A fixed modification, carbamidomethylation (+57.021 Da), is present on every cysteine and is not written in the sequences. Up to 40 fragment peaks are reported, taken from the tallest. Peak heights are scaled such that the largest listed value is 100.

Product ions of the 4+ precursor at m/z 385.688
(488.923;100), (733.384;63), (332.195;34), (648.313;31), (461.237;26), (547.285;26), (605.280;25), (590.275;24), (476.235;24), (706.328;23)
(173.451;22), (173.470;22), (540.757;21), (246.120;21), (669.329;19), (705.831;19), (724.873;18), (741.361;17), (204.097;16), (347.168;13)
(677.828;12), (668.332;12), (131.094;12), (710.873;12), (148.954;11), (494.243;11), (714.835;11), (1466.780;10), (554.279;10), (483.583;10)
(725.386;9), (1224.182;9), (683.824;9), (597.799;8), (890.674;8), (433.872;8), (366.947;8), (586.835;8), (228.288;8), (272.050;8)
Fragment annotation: 131.094 z1 | 246.120 z2 | 347.168 z3 | 547.285 z5 | 476.235 z8++ | 540.757 z9++ | 605.280 z10++ | 669.329 z11++ | 204.097 c2 | 332.195 c3 | 461.237 c4 | 590.275 c5 | 554.279 c9++ | 597.799 c10++ | 648.313 c11++ | 705.831 c12++ | 706.328 c12++ M+1
Possible peptides: {"ADKEEM[+15.9949]TRLSTDK": "99%"}
PTMs: oxidation on M6; Theoretical neutral mass: 1538.7246 Da; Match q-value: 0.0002; Measured neutral mass: 1538.723 Da

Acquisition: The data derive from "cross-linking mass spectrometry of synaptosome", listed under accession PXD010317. Species sampled: Mus musculus. Sample details: run type: fraction series; strain: C57BL/6; material: hippocampus; extract: synaptosome fraction; treatment: DSSO cross-linking; fraction: SCX fraction 19. Digestion protease: trypsin. Run on LTQ Orbitrap Elite, fragmented with ETD.